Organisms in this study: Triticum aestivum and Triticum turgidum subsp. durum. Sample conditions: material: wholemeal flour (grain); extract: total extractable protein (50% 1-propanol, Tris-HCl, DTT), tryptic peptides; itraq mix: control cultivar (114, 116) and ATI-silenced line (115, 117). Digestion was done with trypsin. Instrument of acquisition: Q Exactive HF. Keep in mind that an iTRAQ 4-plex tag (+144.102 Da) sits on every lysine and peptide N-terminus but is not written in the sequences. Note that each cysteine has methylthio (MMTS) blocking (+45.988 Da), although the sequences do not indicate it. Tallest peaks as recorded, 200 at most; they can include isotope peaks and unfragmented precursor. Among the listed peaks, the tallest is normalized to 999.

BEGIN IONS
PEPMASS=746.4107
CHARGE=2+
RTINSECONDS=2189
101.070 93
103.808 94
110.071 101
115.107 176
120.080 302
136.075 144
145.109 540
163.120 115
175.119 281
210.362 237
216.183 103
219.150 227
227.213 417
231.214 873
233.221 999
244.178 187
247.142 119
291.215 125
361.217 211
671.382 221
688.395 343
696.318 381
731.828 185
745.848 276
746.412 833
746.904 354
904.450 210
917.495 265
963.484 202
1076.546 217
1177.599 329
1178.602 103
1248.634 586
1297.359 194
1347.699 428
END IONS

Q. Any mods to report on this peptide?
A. None.

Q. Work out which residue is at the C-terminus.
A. R, that is, arginine.

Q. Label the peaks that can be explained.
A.
175.119	y1
361.217	y3
688.395	y6
1076.546	y10
1177.599	y11
1248.634	y12
244.178	b1
917.495	b8
671.382	b6-H2O
216.183	a1
145.109	tag ion
115.107	tag reporter
1178.602	y11 13C

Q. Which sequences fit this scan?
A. {"VATTATDIVDVSR": "99%"}

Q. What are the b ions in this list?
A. b1 and b8.

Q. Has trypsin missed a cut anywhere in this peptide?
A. None present.

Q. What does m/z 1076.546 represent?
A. It is y10 at m/z 1076.546: the last 10 residues (TATDIVDVSR), charge 1+.